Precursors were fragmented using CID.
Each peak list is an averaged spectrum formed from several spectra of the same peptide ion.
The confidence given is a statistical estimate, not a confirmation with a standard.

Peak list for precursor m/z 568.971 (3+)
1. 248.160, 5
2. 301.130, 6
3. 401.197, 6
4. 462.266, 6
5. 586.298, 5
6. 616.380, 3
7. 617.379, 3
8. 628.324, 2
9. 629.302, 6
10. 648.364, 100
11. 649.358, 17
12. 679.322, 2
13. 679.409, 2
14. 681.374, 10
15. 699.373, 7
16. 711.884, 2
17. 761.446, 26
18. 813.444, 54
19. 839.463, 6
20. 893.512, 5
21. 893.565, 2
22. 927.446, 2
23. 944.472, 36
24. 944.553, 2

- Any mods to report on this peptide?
  None to report.

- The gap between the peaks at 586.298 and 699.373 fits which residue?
  A difference of 113.075 is observed; it matches leucine or isoleucine (L/I), residue mass 113.084.

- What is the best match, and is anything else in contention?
  AIYHTLNMLSVDVTK, firm, 99%

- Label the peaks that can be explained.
  248.160 -> y2 +TK, 462.266 -> y4 +DV, 648.364 -> y6 +SV, 761.446 -> y7 +L, 586.298 -> b5, 699.373 -> b6 +L, 813.444 -> b7 +N, 944.472 -> b8 +M, 681.374 -> b6-H2O, 927.446 -> b8-NH3, 301.130 -> int(YH), 649.358 -> y6 13C

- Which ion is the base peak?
  That peak, m/z 648.364, is y6: the last 6 residues (SVDVTK), charge 1+.